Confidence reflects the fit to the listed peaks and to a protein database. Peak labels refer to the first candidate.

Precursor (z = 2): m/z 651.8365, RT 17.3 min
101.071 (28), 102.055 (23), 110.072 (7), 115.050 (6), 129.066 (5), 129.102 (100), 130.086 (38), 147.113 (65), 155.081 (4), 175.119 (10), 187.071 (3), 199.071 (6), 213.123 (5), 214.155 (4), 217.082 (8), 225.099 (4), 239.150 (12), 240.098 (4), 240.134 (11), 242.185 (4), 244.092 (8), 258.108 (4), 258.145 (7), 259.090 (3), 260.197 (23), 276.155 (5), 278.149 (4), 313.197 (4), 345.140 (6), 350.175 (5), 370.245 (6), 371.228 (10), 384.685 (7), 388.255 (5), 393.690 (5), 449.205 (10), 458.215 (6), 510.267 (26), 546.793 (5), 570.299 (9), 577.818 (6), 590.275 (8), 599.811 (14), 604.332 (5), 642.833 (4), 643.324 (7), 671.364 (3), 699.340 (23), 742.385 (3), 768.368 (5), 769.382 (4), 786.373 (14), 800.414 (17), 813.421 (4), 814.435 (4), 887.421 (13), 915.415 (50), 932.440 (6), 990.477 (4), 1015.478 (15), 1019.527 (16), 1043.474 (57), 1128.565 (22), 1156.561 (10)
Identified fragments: 101.071 imm. Q | 102.055 imm. E | 129.102 a(1)+ | 130.086 y(1)-NH3+ | 147.113 y(1)+ | 199.071 int ES-H2O | 217.082 int ES | 240.098 int QE-H2O | 242.185 y(2)-H2O+ | 258.108 int QE | 259.090 int EE | 260.197 y(2)+ | 313.197 b(2)+ | 345.140 int SEQ | 350.175 b(5)++ | 370.245 y(3)-H2O+ | 371.228 y(3)-NH3+ | 384.685 b(6)-H2O++ | 388.255 y(3)+ | 393.690 b(6)++ | 449.205 b(7)-H2O++ | 458.215 b(7)++ | 570.299 b(4)+ | 604.332 y(5)+ | 642.833 parent-H2O++ | 643.324 parent-NH3++ | 699.340 b(5)+ | 768.368 b(6)-H2O+ | 786.373 b(6)+ | 887.421 a(7)+ | 915.415 b(7)+ | 990.477 y(8)+ | 1015.478 a(8)+ | 1043.474 b(8)+ | 1128.565 y(9)-H2O+ | 1156.561 b(9)+
Likeliest peptide: (cam)-VRQEESEQIK
Match confidence: 70%

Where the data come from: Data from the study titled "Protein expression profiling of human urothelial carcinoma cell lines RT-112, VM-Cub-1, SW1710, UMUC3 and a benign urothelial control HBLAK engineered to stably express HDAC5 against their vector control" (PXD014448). The specimen is from Homo sapiens. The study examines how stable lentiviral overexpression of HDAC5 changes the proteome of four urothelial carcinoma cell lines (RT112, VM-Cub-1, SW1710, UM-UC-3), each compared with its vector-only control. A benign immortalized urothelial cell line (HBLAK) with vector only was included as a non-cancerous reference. The sample: strain: RT-112; material: cultured cells; genotype: empty vector control; health: urothelial carcinoma; medium: DMEM GlutaMAX with 10% fetal calf serum. The digest was prepared with trypsin. Acquisition details: instrument Q Exactive, fragmentation HCD.